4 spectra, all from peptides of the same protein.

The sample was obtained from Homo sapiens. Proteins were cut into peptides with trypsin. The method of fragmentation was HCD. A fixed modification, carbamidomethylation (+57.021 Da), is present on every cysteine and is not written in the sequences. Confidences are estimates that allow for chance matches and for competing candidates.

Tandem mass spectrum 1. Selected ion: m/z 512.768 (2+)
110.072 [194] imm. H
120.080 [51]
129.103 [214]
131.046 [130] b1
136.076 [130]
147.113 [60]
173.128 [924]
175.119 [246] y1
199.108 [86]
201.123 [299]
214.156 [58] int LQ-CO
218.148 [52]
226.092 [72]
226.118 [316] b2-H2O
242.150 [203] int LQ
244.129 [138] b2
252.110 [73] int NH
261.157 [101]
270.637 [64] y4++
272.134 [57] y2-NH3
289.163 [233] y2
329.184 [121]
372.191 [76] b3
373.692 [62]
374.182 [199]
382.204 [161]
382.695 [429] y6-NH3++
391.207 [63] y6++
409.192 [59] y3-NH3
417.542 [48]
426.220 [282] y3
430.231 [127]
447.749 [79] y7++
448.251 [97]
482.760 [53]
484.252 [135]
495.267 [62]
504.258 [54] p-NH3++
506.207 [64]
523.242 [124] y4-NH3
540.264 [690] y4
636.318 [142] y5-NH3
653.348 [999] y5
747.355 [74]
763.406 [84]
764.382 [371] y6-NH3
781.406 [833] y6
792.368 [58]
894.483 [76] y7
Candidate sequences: {"[Carbamyl]-SLQLNHNR": "highly likely, 90%"}

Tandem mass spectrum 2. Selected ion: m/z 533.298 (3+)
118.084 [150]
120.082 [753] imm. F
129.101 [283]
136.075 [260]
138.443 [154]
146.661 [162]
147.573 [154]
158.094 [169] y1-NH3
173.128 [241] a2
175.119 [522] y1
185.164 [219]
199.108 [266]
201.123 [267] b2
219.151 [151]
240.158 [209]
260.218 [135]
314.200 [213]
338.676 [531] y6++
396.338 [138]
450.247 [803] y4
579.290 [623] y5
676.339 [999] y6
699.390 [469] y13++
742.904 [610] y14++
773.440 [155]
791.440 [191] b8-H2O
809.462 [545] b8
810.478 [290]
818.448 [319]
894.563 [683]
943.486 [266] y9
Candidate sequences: {"LSANRLPGLPEGAFR": "almost certain, 99%"}

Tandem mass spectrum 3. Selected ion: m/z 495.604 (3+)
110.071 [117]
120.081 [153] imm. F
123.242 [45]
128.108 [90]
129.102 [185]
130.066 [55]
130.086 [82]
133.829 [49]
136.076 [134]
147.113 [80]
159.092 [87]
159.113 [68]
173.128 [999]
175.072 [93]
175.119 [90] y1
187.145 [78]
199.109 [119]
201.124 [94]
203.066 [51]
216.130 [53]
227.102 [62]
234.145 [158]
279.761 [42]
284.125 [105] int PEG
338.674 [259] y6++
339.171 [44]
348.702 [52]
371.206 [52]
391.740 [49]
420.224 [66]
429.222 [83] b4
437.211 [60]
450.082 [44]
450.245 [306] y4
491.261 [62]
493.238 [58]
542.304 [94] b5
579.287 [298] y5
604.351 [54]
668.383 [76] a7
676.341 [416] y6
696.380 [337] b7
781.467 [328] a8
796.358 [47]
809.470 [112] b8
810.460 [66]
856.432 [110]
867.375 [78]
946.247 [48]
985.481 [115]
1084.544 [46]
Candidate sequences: {"SANRLPGLPEGAFR": "almost certain, 99%"}

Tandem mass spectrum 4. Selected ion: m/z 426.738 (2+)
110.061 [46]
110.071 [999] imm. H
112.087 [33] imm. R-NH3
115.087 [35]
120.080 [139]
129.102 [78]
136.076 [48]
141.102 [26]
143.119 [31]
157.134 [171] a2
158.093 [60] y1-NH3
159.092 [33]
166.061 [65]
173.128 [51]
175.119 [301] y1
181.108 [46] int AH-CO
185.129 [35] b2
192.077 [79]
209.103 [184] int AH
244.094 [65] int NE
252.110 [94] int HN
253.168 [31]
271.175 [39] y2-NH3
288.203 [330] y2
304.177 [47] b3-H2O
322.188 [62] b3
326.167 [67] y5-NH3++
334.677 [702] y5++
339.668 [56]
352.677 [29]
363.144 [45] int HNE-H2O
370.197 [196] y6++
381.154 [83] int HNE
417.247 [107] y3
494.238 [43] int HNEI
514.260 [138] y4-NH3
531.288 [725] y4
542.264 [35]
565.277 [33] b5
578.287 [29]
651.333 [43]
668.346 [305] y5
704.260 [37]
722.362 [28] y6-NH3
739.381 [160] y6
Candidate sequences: {"LAHNEIR": "almost certain, 99%"}

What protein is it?
Immunoglobulin superfamily containing leucine-rich repeat protein (ISLR, O14498).

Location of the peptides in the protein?
LSANRLPGLPEGAFR (57-71), SANRLPGLPEGAFR (58-71), LAHNEIR (81-87), SLQLNHNR (150-157).

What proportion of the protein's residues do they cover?
Coverage: 30 of 428 residues, 7%.